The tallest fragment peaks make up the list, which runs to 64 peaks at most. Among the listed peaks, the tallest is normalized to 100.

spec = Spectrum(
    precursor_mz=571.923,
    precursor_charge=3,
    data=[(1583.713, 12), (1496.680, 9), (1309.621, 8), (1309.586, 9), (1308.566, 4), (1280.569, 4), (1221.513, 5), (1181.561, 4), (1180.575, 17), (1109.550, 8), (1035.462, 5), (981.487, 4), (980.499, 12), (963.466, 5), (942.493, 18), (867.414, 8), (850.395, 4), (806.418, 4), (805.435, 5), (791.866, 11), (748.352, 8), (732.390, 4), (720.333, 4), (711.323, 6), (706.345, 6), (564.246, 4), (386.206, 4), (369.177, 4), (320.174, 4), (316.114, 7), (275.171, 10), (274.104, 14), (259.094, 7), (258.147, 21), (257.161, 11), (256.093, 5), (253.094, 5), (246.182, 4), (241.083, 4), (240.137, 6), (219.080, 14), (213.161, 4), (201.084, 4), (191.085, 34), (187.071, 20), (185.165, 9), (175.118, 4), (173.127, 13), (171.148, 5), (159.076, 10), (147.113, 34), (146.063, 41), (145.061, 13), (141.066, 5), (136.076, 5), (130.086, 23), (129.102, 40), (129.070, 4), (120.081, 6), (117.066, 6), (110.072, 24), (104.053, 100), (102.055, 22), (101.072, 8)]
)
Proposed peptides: {"MSGEEAEIRFC[Carbamidomethyl]EQK": "near certain, 99%"}
PTMs: carbamidomethylation on C11
Monoisotopic mass: 1712.7498 Da
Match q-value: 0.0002
Protein: ATP-dependent RNA helicase A (Dhx9, A0A8I6ABZ7)
Residues: 933-946
Neutral mass: 1712.747 Da
Residues the ladder does not order: G3-E4, C11-E12
Annotation:
101.072,imm Q
102.055,imm E
104.053,imm M
117.066,int. SG-CO
120.081,imm F
129.102,y1-H2O
130.086,y1-NH3
145.061,int. SG
147.113,y1
159.076,int. GE-CO
187.071,int. GE
191.085,a2
219.080,b2
241.083,int. EE-H2O
256.093,int. SGE-H2O
257.161,y2-H2O
258.147,y2-NH3
259.094,int. EE
274.104,int. SGE
275.171,y2
316.114,int. GEE
386.206,y3-H2O
564.246,y4
711.323,y5
748.352,y12^2+
791.866,y13^2+
850.395,y6-NH3
867.414,y6
963.466,y7-NH3
980.499,y7
1109.550,y8
1180.575,y9
1309.621,y10

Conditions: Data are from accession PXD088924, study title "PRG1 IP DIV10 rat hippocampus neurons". Origin (species): Rattus norvegicus. Conditions of this sample: material: primary hippocampal neurons, immunoprecipitate; time: 10 days in vitro. The proteins underwent trypsin digestion. These spectra were measured on Q Exactive HF-X. Fragment peaks have been charge-reduced to 1+ wherever their charge could be determined.